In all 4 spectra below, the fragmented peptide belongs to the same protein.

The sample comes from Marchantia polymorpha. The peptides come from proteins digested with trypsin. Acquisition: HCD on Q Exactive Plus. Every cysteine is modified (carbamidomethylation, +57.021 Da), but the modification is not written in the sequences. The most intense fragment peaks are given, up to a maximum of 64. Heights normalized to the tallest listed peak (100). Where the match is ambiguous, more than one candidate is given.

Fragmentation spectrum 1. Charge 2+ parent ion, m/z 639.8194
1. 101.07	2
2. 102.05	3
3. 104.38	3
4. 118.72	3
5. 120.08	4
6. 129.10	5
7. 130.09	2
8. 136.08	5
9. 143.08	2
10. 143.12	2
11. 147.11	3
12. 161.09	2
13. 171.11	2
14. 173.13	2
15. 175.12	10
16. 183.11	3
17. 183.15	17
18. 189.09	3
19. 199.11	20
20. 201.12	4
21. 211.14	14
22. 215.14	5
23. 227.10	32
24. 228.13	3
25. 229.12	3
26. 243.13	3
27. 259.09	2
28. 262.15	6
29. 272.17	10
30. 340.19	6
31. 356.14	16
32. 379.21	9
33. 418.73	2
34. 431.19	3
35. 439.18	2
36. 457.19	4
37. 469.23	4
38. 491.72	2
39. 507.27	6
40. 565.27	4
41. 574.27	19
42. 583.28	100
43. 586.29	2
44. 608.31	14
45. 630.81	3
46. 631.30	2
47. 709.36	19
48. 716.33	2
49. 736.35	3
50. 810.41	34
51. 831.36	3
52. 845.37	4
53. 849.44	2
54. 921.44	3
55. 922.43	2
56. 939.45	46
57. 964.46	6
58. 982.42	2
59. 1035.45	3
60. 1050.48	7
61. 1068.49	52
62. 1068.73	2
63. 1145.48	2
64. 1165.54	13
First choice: LPEETTTQGFR
Probability: 99%
Other possibilities: none close
Peak identities: 101.07 is immonium Q, 102.05 is immonium E, 120.08 is immonium F, 175.12 is y1, 183.15 is a2, 199.11 is int(PE-CO), 211.14 is b2, 227.10 is int(PE), 259.09 is int(EE), 340.19 is b3, 356.14 is int(PEE), 379.21 is y3, 457.19 is int(PEET), 469.23 is b4, 507.27 is y4, 574.27 is y10-H2O²⁺, 583.28 is y10²⁺, 608.31 is y5, 630.81 is prec-H2O²⁺, 631.30 is prec-NH3²⁺, 709.36 is y6, 810.41 is y7, 921.44 is y8-H2O, 922.43 is y8-NH3, 939.45 is y8, 1050.48 is y9-H2O, 1068.49 is y9, 1165.54 is y10

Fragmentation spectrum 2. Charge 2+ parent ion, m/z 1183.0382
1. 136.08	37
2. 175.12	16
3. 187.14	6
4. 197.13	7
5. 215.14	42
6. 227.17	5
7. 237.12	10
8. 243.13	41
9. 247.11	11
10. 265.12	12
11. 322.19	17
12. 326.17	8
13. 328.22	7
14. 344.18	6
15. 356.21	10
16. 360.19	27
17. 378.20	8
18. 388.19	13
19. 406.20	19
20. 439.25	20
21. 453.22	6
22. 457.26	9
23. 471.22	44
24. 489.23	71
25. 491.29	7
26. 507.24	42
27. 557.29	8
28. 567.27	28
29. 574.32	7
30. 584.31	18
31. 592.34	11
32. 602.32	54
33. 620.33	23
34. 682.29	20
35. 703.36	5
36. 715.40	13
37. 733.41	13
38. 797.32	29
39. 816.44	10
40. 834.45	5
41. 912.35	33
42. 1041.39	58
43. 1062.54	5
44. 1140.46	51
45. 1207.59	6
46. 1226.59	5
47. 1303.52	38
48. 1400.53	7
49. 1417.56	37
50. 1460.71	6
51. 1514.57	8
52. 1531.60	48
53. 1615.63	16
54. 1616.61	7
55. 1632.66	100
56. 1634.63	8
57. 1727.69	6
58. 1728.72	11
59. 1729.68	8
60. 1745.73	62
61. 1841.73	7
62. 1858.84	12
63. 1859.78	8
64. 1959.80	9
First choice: EIYTLLTNNYVEDDDNMFR
Probability: 99%
Other possibilities: none close
Peak identities: 136.08 is immonium Y, 175.12 is y1, 215.14 is a2, 227.17 is int(LL), 237.12 is int(YT-CO), 243.13 is b2, 247.11 is int(YT-H2O), 265.12 is int(YT), 322.19 is y2, 328.22 is int(TLL), 378.20 is a3, 388.19 is b3-H2O, 406.20 is b3, 453.22 is y3, 489.23 is b4-H2O, 491.29 is int(IYTL), 507.24 is b4, 567.27 is y4, 602.32 is b5-H2O, 620.33 is b5, 682.29 is y5, 715.40 is b6-H2O, 733.41 is b6, 797.32 is y6, 816.44 is b7-H2O, 834.45 is b7, 912.35 is y7, 1041.39 is y8, 1062.54 is b9, 1140.46 is y9, 1207.59 is b10-H2O, 1303.52 is y10, 1400.53 is y11-NH3, 1417.56 is y11, 1514.57 is y12-NH3, 1531.60 is y12, 1615.63 is y13-NH3, 1632.66 is y13, 1728.72 is y14-NH3, 1745.73 is y14, 1858.84 is y15

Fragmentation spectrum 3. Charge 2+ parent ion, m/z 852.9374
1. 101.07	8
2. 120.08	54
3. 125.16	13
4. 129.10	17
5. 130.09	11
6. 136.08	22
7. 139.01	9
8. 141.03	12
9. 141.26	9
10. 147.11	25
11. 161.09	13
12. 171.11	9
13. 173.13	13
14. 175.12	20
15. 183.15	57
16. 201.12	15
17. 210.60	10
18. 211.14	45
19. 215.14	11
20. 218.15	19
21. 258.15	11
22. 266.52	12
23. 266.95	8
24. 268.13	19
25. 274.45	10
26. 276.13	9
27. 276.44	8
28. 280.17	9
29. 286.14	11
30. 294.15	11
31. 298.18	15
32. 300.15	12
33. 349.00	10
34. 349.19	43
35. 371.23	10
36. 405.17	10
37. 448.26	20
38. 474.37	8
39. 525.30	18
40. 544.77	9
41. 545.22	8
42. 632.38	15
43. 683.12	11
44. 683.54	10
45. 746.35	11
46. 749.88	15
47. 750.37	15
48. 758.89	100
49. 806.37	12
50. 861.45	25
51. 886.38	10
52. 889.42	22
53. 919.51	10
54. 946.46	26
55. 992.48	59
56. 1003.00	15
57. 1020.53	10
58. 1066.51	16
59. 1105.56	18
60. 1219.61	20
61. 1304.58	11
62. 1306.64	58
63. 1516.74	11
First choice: STPLSNLMNDALVMAK
Probability: 99%
Other possibilities: none close
Peak identities: 129.10 is y1-H2O, 130.09 is y1-NH3, 147.11 is y1, 161.09 is a2, 183.15 is int(PL-CO), 201.12 is y2-NH3, 211.14 is int(PL), 218.15 is y2, 258.15 is a3, 268.13 is b3-H2O, 280.17 is int(PLS-H2O), 286.14 is b3, 298.18 is int(PLS), 300.15 is int(DAL), 349.19 is y3, 448.26 is y4, 525.30 is int(PLSNL), 544.77 is y10-NH3²⁺, 632.38 is y6, 749.88 is y14-H2O²⁺, 750.37 is y14-NH3²⁺, 758.89 is y14²⁺, 861.45 is y8, 992.48 is y9, 1105.56 is y10, 1219.61 is y11, 1306.64 is y12

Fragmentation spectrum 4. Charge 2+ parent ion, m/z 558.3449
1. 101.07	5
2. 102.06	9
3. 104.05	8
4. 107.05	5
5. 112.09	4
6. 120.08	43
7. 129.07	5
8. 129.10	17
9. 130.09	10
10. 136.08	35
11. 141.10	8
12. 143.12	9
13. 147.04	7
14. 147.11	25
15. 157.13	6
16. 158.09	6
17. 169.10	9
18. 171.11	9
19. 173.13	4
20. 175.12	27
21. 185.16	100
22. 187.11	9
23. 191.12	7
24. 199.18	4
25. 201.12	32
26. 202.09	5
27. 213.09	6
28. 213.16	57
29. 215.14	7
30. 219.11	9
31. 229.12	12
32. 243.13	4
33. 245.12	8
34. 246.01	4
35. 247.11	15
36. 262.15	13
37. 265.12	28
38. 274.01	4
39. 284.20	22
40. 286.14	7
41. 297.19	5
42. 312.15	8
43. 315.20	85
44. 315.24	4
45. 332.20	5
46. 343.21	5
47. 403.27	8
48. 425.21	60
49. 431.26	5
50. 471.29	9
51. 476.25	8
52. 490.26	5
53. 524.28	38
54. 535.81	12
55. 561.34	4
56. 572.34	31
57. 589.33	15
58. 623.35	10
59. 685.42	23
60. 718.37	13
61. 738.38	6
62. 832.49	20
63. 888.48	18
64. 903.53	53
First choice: LVAFITGVPAK
Probability: 99%
Other possibilities: none close
Peak identities: 120.08 is immonium F, 129.10 is y1-H2O, 130.09 is y1-NH3, 141.10 is int(PA-CO), 143.12 is int(VA-CO), 147.11 is y1, 169.10 is int(PA), 171.11 is int(VA), 185.16 is a2, 191.12 is int(AF-CO), 201.12 is y2-NH3, 213.16 is b2, 215.14 is int(IT), 219.11 is int(AF), 284.20 is b3, 297.19 is y3-H2O, 315.20 is y3, 332.20 is int(AFI), 403.27 is a4, 431.26 is b4, 471.29 is y5, 572.34 is y6, 685.42 is y7, 832.49 is y8, 903.53 is y9

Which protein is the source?
Glycylpeptide N-tetradecanoyltransferase (AXG93_1774s1220, A0A176W3D7).

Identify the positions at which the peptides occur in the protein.
EIYTLLTNNYVEDDDNMFR (224-242), LVAFITGVPAK (275-285), LPEETTTQGFR (382-392), STPLSNLMNDALVMAK (482-497).

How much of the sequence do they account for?
57 of its 551 residues (10%).